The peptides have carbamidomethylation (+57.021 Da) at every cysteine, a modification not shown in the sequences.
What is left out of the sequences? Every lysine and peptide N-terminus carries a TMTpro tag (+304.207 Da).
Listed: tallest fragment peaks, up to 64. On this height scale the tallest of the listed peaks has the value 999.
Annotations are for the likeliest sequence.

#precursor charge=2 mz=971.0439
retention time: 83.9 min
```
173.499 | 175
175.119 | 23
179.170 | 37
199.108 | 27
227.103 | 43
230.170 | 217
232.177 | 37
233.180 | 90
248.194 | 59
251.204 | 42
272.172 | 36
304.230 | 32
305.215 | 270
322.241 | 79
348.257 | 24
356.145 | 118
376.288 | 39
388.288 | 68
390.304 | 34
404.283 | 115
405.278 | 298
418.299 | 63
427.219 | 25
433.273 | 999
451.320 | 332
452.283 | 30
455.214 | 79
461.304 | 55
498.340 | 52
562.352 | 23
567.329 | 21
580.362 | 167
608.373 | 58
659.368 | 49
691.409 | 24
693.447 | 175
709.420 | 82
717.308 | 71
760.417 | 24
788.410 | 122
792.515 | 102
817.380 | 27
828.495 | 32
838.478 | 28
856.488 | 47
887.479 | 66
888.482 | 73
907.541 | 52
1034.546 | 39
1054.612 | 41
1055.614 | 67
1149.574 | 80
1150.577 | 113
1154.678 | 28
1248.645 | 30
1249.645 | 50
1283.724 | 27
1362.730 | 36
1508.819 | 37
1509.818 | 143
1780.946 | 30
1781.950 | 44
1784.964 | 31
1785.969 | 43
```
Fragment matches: y_1 +K (451.320); y_2 +E (580.362); y_3 +L (693.447); y_4 +V (792.515); y_5 +D (907.541); y_6 +F (1054.612); y_10 (1508.819); b_1 +Q (433.273); b_3 +PE (659.368); b_4 +E (788.410); b_5 +V (887.479); b_6 +F (1034.546); b_7 +D (1149.574); b_8 +V (1248.645); y_2-H2O (562.352); a_1 (405.278); a_4 (760.417); internal-PE-CO (199.108); internal-PE (227.103); internal-PEE (356.145); internal-PEEV (455.214); internal-PEEVFD (717.308); tag ion (305.215); b_5 isotope (888.482); b_7 isotope (1150.577)
Sequence: QPEEVFDVLEK
Probability: 99%
Lower-ranked matches: none
Calculated monoisotopic mass: 1940.0752 Da
Matched intensity: 61%
Stretches of unproven order: P2-E3

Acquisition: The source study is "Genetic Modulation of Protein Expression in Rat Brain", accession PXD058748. Origin (species): Rattus norvegicus. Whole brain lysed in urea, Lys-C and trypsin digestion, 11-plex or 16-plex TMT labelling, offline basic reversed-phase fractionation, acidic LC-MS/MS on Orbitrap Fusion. Recorded for this sample: material: whole brain. Protease for the digest: trypsin. The fragmentation method was HCD, and the measurements were made on Orbitrap Fusion.